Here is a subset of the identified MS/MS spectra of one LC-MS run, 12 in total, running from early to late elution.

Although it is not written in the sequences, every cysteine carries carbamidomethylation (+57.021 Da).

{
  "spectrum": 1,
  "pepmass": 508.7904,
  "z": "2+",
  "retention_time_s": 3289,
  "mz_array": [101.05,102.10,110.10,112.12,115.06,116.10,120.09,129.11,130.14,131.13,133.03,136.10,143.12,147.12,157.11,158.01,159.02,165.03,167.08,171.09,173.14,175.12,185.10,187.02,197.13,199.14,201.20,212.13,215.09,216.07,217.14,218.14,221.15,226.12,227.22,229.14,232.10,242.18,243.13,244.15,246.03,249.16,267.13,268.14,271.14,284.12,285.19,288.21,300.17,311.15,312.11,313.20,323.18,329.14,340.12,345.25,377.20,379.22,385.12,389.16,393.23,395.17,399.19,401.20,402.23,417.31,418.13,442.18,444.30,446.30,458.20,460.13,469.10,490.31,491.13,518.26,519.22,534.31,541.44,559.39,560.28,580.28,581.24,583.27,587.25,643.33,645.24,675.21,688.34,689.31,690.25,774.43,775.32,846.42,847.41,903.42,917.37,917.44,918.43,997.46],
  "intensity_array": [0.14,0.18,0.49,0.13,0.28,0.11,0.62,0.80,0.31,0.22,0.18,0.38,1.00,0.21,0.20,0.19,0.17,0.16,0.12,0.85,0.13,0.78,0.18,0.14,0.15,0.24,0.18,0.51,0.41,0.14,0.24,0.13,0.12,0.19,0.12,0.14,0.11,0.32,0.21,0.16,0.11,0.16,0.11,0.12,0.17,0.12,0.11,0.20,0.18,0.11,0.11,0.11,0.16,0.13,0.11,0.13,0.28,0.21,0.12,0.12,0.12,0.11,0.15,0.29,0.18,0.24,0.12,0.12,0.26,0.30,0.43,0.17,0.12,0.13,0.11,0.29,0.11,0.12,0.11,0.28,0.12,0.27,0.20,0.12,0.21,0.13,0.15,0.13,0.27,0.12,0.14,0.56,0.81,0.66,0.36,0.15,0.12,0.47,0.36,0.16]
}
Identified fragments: 175.12 (y1 +R), 288.21 (y2 +L), 401.20 (y3 +I), 458.20 (y4 +G), 587.25 (y5 +E), 688.34 (y6 +T), 775.32 (y7 +S), 846.42 (y8 +A), 917.44 (y9 +A), 171.09 (b2 +VA), 242.18 (b3 +A), 329.14 (b4 +S), 157.11 (y1-H2O), 271.14 (y2-NH3), 311.15 (b4-H2O), 143.12 (a2), 689.31 (y6 13C), 847.41 (y8 13C)
Candidate: VAASTEGILR [99%]
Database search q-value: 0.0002 | From protein: Sensor histidine kinase BtsS (btsS, P0AD14) | Taxon: Escherichia coli

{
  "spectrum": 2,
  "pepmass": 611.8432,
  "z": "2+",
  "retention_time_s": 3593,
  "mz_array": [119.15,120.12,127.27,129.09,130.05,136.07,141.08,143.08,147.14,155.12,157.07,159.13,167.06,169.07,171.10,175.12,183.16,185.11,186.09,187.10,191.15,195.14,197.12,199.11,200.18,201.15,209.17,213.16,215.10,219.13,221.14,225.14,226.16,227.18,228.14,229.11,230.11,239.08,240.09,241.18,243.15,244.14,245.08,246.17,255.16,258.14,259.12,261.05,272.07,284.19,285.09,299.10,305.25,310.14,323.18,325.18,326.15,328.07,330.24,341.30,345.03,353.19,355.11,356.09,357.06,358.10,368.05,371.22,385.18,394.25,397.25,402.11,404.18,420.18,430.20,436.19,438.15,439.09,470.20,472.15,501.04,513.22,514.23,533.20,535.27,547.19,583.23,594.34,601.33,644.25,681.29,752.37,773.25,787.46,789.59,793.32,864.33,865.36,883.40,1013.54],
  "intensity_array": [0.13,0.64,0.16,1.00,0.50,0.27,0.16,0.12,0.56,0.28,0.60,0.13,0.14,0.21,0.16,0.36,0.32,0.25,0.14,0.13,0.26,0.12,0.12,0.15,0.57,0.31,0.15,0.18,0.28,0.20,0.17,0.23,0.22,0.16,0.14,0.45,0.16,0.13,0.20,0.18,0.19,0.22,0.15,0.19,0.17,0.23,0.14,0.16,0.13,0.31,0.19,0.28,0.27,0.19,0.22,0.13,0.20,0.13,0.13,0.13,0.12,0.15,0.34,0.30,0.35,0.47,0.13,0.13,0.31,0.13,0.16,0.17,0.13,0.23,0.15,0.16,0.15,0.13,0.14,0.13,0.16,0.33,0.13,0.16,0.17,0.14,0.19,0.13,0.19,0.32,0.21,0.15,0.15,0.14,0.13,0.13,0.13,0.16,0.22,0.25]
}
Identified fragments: 147.14 (y1 +K), 246.17 (y2 +V), 430.20 (y4 +AL), 681.29 (y6 +HN), 752.37 (y7 +A), 865.36 (y8 +L), 229.11 (b2 +LD), 358.10 (b3 +E), 793.32 (b7), 864.33 (b8 +A), 129.09 (y1-H2O), 330.24 (a3), 341.30 (y3-H2O or y6(2+))
Candidate: LDELAHNALVK [90%]
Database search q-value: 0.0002 | From protein: Acyl-coenzyme A dehydrogenase (fadE, Q47146) | Taxon: Escherichia coli

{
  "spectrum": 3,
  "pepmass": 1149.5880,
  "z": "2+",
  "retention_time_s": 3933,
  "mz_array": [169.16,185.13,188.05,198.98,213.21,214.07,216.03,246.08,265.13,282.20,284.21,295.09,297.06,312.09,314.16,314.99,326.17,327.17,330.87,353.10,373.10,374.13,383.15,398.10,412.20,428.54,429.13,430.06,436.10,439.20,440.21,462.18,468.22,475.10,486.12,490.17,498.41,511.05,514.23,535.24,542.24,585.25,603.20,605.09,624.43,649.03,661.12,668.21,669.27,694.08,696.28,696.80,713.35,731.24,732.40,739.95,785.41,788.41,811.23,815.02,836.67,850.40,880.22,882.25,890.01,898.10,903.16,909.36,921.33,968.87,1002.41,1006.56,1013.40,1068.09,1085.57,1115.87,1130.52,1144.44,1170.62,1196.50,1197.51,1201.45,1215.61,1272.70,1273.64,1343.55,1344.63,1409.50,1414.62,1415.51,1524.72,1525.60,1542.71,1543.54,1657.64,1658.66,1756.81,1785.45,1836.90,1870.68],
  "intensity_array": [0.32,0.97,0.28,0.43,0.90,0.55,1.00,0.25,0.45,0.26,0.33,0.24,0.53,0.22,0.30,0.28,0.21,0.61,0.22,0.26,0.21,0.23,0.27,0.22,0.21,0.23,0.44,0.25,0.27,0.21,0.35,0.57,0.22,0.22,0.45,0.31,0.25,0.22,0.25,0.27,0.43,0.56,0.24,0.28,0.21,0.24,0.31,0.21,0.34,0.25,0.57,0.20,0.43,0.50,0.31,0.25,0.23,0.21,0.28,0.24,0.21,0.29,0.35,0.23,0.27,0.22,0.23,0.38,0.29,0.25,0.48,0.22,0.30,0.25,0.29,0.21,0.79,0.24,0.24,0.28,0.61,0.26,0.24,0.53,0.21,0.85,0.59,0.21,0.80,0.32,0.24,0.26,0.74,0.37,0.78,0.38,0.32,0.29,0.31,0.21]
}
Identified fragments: 246.08 (y2 +VK), 462.18 (y4 +SE), 731.24 (y7 +PGD), 1130.52 (y11), 1201.45 (y12 +A), 1272.70 (y13 +A), 1343.55 (y14 +A), 1414.62 (y15 +A), 1542.71 (y16 +Q), 1657.64 (y17 +D), 1756.81 (y18 +V), 213.21 (b2 +LV), 327.17 (b3 +N), 542.24 (b5 +TN), 1836.90 (b19), 1524.72 (y16-H2O), 185.13 (a2), 514.23 (a5), 732.40 (y7 13C), 1273.64 (y13 13C), 1344.63 (y14 13C), 1415.51 (y15 13C), 1543.54 (y16 13C), 1658.66 (y17 13C)
Candidate: LVNTNVDQAAAASGRVPGDSEVK [99%]
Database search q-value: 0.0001 | From protein: Protein translocase subunit SecD (secD, P0AG91) | Taxon: Escherichia coli

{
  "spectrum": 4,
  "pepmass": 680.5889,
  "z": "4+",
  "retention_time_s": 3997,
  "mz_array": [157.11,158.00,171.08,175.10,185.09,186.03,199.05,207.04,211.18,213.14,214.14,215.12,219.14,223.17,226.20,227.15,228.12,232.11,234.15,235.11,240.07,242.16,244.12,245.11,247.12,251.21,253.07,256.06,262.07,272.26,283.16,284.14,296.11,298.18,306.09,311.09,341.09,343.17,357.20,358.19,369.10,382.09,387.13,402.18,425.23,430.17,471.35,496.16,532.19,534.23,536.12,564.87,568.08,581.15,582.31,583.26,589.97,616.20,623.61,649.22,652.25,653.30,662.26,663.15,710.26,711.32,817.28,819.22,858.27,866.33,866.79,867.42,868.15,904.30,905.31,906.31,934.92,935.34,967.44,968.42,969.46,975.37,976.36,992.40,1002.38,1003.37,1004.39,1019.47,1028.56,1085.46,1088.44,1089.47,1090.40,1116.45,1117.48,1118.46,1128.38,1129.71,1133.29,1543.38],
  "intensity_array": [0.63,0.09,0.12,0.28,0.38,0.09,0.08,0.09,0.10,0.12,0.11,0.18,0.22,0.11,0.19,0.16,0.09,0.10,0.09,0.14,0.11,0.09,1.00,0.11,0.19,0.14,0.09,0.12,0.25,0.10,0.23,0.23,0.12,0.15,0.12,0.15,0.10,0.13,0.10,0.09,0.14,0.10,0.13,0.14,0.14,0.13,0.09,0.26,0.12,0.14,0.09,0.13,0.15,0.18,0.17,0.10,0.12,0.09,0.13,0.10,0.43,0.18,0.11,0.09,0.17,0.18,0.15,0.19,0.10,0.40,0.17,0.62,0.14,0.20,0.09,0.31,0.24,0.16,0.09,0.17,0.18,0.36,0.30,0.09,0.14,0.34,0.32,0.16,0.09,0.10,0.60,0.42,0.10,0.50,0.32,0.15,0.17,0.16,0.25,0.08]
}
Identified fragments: 175.10 (y1 +R), 272.26 (y2 +P), 430.17 (y4 +GT), 817.28 (y7 +HLH), 866.33 (y15(2+)), 934.92 (y16(2+) +H), 992.40 (y17(2+) +D), 185.09 (b2 +AI), 284.14 (b3 +V), 157.11 (a2 or y1-H2O), 662.26 (y6-H2O or y17(3+))
Candidate: AIVFYAADHGESINEREHLHGTPR [90%]
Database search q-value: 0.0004 | From protein: Kdo(2)-lipid A phosphoethanolamine 7''-transferase (eptB, P37661) | Taxon: Escherichia coli

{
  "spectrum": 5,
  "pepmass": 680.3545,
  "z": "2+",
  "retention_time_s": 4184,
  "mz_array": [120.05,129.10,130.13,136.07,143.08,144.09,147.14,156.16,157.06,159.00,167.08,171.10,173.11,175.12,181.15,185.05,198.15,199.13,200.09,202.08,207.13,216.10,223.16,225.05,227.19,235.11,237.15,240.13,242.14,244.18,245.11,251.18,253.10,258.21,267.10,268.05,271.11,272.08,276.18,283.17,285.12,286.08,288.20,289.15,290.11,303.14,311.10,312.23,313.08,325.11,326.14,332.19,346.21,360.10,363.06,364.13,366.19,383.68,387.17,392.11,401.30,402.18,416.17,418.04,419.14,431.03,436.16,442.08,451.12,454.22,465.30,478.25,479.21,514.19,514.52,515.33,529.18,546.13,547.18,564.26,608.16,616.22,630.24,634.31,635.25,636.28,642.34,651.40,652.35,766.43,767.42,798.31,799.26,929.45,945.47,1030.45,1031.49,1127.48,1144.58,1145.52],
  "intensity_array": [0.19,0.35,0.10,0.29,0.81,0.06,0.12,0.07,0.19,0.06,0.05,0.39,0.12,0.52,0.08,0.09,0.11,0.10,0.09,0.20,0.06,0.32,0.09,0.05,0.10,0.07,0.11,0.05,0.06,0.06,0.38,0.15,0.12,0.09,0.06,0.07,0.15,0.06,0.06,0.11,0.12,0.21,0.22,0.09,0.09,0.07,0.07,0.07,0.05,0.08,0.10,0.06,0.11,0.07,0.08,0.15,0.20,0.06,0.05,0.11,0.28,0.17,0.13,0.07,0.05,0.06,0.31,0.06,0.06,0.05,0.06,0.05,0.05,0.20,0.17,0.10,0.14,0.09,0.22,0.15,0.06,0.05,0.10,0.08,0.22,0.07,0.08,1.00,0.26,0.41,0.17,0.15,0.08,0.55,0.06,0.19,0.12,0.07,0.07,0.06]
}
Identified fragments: 175.12 (y1 +R), 288.20 (y2 +I), 401.30 (y3 +I), 514.52 (y4 +L), 651.40 (y5 +H), 766.43 (y6 +D), 929.45 (y7 +Y), 465.30 (y7(2+)), 1030.45 (y8 +T), 1144.58 (y9 +N), 129.10 (b2 +GA), 216.10 (b3 +S), 157.06 (y1-H2O), 198.15 (b3-H2O), 312.23 (b4-H2O), 136.07 (Imm-Y), 652.35 (y5 13C), 767.42 (y6 13C), 1031.49 (y8 13C), 1145.52 (y9 13C)
Candidate: GASNTYDHLIIR [99%]
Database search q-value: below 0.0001 | From protein: Ferrichrome outer membrane transporter/phage receptor (fhuA, P06971) | Taxon: Escherichia coli

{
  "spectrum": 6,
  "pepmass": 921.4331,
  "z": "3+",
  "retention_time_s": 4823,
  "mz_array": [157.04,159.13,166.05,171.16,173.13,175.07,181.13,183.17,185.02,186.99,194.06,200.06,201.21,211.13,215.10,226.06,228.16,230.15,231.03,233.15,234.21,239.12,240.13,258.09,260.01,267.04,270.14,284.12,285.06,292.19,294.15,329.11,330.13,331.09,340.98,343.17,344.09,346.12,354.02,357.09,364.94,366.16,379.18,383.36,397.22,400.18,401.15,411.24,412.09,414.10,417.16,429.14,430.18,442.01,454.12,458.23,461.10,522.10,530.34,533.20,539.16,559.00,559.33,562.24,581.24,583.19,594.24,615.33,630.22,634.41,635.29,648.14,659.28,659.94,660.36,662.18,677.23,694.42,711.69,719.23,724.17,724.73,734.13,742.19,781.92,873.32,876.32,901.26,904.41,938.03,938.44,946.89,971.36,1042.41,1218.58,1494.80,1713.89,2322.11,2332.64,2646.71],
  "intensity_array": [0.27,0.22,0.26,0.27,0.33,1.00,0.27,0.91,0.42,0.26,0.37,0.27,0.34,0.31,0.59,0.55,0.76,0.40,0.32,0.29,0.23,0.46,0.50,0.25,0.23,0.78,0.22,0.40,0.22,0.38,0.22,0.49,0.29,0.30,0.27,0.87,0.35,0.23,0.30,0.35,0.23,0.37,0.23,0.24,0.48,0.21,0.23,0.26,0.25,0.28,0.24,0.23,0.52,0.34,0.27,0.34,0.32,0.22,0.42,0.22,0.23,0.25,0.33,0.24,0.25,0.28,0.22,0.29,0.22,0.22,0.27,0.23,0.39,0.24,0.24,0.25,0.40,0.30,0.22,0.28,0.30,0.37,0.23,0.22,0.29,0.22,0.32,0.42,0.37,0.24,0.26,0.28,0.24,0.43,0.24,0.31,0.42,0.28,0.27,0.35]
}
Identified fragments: 175.07 (y1 +R), 417.16 (y3 +IE), 530.34 (y8(2+)), 594.24 (y9(2+) +K), 659.94 (y10(2+) +M), 724.73 (y11(2+) +E), 781.92 (y12(2+) +D), 559.33 (y13(3+) +I), 946.89 (y15(2+) +ES), 677.23 (y16(3+) +H), 228.16 (b2 +LN), 343.17 (b3 +D), 442.01 (b4 +V), 734.13 (b6 +EY), 157.04 (y1-H2O), 400.18 (y3-NH3), 562.24 (y4-H2O), 211.13 (b2-NH3), 200.06 (a2)
Candidate: LNDVEYHESIDEMKHADRYIER [99%]
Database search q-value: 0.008 | From protein: Bacterioferritin (bfr, P0ABD3) | Taxon: Escherichia coli

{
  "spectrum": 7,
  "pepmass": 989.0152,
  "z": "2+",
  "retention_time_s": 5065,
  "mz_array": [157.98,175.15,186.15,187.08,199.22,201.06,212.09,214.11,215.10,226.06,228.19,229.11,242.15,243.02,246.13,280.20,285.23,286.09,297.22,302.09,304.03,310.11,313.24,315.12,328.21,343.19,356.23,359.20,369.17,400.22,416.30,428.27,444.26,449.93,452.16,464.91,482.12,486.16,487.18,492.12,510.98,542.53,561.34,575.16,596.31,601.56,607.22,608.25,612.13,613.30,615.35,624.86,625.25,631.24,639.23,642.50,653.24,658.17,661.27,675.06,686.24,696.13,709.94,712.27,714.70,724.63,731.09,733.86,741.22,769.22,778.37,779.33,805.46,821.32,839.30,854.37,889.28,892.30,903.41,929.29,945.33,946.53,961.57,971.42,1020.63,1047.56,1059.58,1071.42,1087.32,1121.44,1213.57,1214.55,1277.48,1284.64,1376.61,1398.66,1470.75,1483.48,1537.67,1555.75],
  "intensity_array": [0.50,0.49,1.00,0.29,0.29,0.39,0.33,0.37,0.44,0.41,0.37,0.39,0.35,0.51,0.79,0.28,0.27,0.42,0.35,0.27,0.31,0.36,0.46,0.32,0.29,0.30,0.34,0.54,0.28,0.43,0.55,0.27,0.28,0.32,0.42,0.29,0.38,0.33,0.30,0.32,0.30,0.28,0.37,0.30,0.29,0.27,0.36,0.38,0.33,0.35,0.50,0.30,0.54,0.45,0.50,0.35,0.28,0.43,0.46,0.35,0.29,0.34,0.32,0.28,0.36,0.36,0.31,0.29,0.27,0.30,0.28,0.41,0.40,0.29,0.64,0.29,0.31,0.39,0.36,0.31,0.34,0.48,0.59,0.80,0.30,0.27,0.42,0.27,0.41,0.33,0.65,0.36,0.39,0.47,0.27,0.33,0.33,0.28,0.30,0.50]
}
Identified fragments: 246.13 (y2 +VK), 359.20 (y3 +I), 416.30 (y4 +G), 601.56 (y6 +NA), 961.57 (y9 +FNV), 226.06 (b2 +KP), 903.41 (b8), 1277.48 (b11 +LFN), 1376.61 (b12 +V), 228.19 (y2-H2O)
Candidate: KPGM(+15.99)DRSDLFNVNAGIVK [90%]
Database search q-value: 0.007 | From protein: Malate dehydrogenase (mdh, P61891) | Taxon: Escherichia coli

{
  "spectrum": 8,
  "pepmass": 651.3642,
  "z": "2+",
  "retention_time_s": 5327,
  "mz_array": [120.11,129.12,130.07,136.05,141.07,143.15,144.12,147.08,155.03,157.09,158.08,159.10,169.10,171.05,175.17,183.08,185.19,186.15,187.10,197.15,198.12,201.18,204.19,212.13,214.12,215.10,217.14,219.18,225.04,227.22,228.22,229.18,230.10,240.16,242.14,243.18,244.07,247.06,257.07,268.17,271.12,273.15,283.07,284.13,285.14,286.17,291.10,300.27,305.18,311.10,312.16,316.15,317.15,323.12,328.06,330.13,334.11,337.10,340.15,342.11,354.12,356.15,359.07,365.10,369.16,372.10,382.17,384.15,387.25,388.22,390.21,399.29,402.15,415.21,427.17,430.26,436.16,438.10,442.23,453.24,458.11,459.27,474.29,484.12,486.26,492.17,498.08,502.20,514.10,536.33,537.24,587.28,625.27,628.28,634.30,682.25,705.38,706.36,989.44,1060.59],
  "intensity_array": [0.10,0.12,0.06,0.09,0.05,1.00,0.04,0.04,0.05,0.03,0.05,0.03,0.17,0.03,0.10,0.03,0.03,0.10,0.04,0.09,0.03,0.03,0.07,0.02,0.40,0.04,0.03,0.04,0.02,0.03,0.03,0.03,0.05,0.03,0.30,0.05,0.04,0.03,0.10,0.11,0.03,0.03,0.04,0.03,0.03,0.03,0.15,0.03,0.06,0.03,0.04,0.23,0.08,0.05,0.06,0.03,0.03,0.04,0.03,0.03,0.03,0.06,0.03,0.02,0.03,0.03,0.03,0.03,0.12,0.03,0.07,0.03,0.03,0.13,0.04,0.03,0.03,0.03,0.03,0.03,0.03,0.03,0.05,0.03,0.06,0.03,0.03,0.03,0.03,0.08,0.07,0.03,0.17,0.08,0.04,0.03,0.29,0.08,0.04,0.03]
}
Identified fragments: 175.17 (y1 +R), 387.25 (y3 +DP), 486.26 (y4 +V), 1060.59 (y9), 242.14 (b2 +KL), 442.23 (b4 +AE), 214.12 (a2), 120.11 (Imm-F), 388.22 (y3 13C)
Candidate: KLAEIFNVDPR [90%]; alternatively KLAEIFNVPDR [5%]
The order of two neighbouring residues is in doubt.
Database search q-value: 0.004 | From protein: Phage DNA packaging protein (ECs_2180, A0A0H3JE78) | Taxon: Escherichia coli

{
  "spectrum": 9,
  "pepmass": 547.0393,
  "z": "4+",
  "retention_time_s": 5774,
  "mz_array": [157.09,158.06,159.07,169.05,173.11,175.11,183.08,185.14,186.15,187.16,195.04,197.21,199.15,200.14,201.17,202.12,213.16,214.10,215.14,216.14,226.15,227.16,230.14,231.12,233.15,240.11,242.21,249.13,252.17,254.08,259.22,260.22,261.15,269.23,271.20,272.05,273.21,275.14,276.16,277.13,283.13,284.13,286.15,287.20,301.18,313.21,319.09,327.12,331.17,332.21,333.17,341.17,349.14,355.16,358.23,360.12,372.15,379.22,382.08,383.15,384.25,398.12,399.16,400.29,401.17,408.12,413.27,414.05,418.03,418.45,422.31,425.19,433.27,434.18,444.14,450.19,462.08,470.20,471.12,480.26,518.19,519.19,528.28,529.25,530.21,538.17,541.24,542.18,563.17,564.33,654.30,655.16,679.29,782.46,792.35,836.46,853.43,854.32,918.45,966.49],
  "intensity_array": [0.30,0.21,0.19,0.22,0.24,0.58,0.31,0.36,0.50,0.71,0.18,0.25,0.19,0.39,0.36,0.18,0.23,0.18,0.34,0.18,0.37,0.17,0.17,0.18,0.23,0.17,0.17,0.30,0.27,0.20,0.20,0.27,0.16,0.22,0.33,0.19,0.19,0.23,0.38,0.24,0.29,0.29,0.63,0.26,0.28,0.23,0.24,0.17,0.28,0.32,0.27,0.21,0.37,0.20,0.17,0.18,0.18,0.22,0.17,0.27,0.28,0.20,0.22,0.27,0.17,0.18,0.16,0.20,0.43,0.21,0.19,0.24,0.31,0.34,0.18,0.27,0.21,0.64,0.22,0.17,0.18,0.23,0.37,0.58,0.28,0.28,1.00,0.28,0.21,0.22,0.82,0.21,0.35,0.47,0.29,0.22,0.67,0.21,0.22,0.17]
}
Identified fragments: 175.11 (y1 +R), 276.16 (y2 +T), 413.27 (y3 +H), 470.20 (y4 +G), 541.24 (y5 +A), 271.20 (y5(2+)), 654.30 (y6 +L), 782.46 (y7 +Q), 853.43 (y8 +A), 966.49 (y9 +L), 519.19 (y10(2+) +A), 186.15 (b2 +GK), 349.14 (b3 +Y), 157.09 (y1-H2O), 169.05 (b2-NH3), 331.17 (b3-H2O), 471.12 (y4 13C), 542.18 (y5 13C), 655.16 (y6 13C), 854.32 (y8 13C)
Candidate: GKYITIENNDALAQLAGHTR [99%]
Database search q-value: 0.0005 | From protein: Fumarate and nitrate reduction regulatory protein (fnr, P0A9E7) | Taxon: Escherichia coli

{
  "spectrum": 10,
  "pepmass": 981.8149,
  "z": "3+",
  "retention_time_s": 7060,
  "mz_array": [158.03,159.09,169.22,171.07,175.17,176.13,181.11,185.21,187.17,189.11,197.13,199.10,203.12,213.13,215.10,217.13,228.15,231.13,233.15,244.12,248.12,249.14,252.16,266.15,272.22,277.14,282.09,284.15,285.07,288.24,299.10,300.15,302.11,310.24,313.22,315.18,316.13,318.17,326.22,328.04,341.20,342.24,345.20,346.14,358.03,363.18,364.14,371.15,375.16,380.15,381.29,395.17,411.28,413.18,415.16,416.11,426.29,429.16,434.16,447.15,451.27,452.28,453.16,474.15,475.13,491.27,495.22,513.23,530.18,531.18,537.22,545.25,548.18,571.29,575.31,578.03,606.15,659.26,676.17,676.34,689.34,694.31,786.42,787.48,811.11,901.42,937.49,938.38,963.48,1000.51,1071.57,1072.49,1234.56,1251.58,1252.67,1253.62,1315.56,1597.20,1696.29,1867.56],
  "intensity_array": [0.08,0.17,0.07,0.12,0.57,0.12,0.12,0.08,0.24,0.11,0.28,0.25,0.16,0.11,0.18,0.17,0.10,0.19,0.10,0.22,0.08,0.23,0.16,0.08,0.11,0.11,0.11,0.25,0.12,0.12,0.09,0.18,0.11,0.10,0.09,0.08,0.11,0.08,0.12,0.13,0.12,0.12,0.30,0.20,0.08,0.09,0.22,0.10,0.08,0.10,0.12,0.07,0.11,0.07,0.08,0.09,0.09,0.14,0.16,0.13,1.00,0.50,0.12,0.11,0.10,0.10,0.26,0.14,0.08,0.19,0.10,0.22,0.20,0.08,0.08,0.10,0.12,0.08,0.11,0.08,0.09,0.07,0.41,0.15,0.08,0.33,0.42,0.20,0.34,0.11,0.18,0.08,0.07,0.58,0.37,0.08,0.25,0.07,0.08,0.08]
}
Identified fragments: 175.17 (y1 +R), 288.24 (y2 +I), 345.20 (y3 +G), 474.15 (y4 +E), 545.25 (y5 +A), 786.42 (y7 +KL), 901.42 (y8 +D), 451.27 (y8(2+)), 1000.51 (y9 +V), 1071.57 (y10 +A), 1315.56 (y12 +PM(+15.99)), 215.10 (b2 +IT), 158.03 (y1-NH3), 197.13 (b2-H2O), 413.18 (b4-H2O), 689.34 (b6-H2O), 963.48 (b16-H2O(2+)), 187.17 (a2), 316.13 (a3), 159.09 (Imm-W), 787.48 (y7 13C), 1072.49 (y10 13C)
Candidate: ITESEFLWQHNQDPM(+15.99)AVDKLAEGIR [90%]
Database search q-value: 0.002 | From protein: Transaldolase B (talB, P0A871) | Taxon: Escherichia coli

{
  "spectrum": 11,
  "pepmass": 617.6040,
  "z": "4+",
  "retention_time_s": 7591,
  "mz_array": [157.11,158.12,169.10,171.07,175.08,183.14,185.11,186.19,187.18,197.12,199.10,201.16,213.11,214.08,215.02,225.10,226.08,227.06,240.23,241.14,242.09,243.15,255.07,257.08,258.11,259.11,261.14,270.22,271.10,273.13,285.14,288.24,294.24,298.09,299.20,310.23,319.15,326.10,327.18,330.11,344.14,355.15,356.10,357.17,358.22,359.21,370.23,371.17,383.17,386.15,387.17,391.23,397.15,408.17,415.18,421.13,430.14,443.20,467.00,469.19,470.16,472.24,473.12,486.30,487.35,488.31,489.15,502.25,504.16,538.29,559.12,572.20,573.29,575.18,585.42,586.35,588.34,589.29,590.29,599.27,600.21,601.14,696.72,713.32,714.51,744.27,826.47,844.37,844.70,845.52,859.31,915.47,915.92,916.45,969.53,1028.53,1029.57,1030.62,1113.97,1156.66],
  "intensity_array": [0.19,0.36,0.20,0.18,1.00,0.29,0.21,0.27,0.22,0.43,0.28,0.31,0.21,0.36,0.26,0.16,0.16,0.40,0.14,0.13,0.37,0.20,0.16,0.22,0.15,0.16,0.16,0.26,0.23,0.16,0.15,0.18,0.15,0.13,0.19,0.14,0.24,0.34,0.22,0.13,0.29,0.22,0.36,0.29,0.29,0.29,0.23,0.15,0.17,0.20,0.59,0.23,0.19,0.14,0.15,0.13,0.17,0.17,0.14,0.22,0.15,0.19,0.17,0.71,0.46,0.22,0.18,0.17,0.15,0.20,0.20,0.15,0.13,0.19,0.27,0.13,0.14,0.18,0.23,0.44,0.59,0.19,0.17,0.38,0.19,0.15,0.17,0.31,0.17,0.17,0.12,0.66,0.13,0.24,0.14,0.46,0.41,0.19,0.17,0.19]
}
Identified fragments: 175.08 (y1 +R), 288.24 (y2 +L), 387.17 (y3 +V), 486.30 (y4 +V), 585.42 (y5 +V), 713.32 (y6 +Q), 844.37 (y7 +M), 915.47 (y8 +A), 1028.53 (y9 +L), 1156.66 (y10 +K), 214.08 (b2 +VN), 285.14 (b3 +A), 600.21 (b11(2+)), 469.19 (y4-NH3), 257.08 (a3), 344.14 (a4), 586.35 (y5 13C), 714.51 (y6 13C)
Candidate: VNASTLKEPEEIKLAMQVVVLR [99%]
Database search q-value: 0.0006 | From protein: Glycine--tRNA ligase beta subunit (glyS, P67031) | Taxon: Escherichia coli

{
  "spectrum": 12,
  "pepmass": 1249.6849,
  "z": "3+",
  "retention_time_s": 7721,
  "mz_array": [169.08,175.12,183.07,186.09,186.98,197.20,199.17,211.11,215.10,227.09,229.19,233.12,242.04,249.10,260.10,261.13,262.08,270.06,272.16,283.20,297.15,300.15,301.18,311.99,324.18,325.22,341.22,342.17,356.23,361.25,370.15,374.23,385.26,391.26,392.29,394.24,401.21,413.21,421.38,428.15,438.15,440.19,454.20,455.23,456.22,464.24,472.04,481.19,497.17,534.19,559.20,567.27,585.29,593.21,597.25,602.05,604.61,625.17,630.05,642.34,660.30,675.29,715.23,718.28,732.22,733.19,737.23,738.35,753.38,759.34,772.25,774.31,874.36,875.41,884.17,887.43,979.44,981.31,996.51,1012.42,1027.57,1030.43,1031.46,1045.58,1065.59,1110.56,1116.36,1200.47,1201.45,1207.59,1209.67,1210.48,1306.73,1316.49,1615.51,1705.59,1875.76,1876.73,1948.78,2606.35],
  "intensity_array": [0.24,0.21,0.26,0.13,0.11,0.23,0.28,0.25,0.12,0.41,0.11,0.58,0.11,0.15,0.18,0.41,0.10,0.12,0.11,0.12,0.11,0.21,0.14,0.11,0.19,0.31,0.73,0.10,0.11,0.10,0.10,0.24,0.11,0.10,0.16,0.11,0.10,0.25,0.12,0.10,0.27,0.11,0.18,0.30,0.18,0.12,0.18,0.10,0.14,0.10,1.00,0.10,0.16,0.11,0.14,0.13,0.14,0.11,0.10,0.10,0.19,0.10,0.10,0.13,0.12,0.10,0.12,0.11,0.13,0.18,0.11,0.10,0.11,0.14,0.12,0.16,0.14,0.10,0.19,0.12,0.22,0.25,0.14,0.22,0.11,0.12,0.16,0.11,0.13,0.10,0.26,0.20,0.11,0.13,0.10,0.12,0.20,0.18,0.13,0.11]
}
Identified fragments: 260.10 (y2 +LK), 391.26 (y3 +M), 559.20 (y5 +PA), 660.30 (y6 +T), 759.34 (y7 +V), 874.36 (y8 +D), 1030.43 (y10 +GV), 1200.47 (y12 +GI), 996.51 (b9), 1110.56 (b10 +N), 1209.67 (b11 +V), 1306.73 (b12 +P), 718.28 (b13(2+) +E), 625.17 (b17(3+)), 642.34 (y6-H2O), 1012.42 (y10-H2O), 325.22 (b3-H2O), 567.27 (b5-NH3), 979.44 (b9-NH3), 242.04 (b2 or y2-H2O), 438.15 (b4-H2O or y8(2+)), 1031.46 (y10 13C), 1210.48 (b11 13C)
Candidate: KITLQNGKLNVPENPIIPYIEGDGIGVDVTPAMLK [90%]
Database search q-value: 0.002 | From protein: Isocitrate dehydrogenase [NADP] (icd, P08200) | Taxon: Escherichia coli

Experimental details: Derived from Escherichia coli. The study compares the proteome of an ancestral methanol-dependent Escherichia coli strain (BW25113 ΔfrmA ΔtpiA expressing mdh, hps and phi) grown on methanol plus pyruvate with that of an evolved synthetic methylotroph grown on methanol alone. Five biological replicate cultures per strain were harvested at mid-exponential phase and analysed by label-free proteomics. Conditions of this sample: material: cells. The protease here was trypsin. The mass spectrometer used for acquisition was Orbitrap Fusion Lumos. Fragment masses are of low resolution, good to about 0.5 m/z.